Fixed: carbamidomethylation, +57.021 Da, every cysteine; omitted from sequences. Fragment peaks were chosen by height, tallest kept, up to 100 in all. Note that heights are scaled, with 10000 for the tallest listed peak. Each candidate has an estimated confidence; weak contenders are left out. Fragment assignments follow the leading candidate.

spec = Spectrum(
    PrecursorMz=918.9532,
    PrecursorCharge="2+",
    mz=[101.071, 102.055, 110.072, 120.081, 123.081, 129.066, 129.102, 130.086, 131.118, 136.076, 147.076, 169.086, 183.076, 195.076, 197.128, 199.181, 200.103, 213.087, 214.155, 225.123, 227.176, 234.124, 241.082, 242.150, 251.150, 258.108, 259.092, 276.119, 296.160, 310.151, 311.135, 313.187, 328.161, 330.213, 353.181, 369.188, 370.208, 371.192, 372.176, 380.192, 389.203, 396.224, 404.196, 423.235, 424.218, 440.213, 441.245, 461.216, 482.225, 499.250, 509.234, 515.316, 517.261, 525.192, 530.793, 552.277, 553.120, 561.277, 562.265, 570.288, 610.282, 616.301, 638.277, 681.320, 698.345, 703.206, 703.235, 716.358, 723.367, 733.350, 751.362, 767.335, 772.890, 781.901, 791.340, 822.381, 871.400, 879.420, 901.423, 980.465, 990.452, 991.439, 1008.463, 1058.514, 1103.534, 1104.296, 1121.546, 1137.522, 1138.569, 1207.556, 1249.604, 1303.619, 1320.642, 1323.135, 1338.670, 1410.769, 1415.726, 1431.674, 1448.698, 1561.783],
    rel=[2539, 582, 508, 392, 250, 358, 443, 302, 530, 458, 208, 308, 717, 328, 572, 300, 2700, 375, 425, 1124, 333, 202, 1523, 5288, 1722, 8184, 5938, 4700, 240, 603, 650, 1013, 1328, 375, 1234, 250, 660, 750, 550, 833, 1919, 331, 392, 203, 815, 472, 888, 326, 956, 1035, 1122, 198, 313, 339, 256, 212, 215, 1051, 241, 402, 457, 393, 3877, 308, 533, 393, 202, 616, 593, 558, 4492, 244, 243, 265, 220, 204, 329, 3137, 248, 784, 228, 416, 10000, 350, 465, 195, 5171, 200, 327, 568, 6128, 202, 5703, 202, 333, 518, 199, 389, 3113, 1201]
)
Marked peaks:
  276.119 y2 +QE
  389.203 y3 +I
  517.261 y4 +Q
  716.358 y6 +QA
  251.150 b2 +LH
  380.192 b3 +E
  509.234 b4 +E
  638.277 b5 +E
  751.362 b6 +I
  879.420 b7 +Q
  440.213 b7++
  1008.463 b8 +E
  1121.546 b9 +L
  561.277 b9++
  1249.604 b10 +Q
  1320.642 b11 +A
  1448.698 b12 +Q
  1561.783 b13 +I
  258.108 y2-H2O
  259.092 y2-NH3
  371.192 y3-H2O
  372.176 y3-NH3
  499.250 y4-H2O
  570.288 y5-H2O
  698.345 y6-H2O
  733.350 b6-H2O
  990.452 b8-H2O
  991.439 b8-NH3
  1103.534 b9-H2O
  552.277 b9-H2O++
  616.301 b10-H2O++
  1303.619 b11-NH3
  1431.674 b12-NH3
  772.890 b13-NH3++
  610.282 a5
  723.367 a6
  980.465 a8
  200.103 internal QA
  214.155 internal IQ-CO
  242.150 internal IQ
  313.187 internal LQA
  328.161 internal QAQ
  370.208 internal QIQ
  441.245 internal LQAQ
  525.192 internal HEEE
  101.071 Q immonium
  102.055 E immonium
  110.072 H immonium
Likeliest peptide: LHEEEIQELQAQIQE
Confidence: 0.99
Mods: none; Chemical formula: C78H125N21O30; Theoretical neutral mass: 1835.8901 Da; Precursor mass error: +0.9 ppm; Explained intensity: 82%; Backbone bonds with an ion: 12 of 14; Protein match: Vimentin (VIM, P08670); Organism: Homo sapiens; Observed mass: 1835.892 Da

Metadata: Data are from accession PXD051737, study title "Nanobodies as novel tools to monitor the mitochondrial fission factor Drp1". Taxonomy: Homo sapiens. Recorded for this sample: strain: U2OS; material: cell lysate pull-down (bound fraction); extract: nanotrap immunoprecipitation. Digestion of the proteins employed trypsin. Run on Q Exactive HF. Processing: isotope clusters collapsed and converted to charge 1; other peaks left as measured.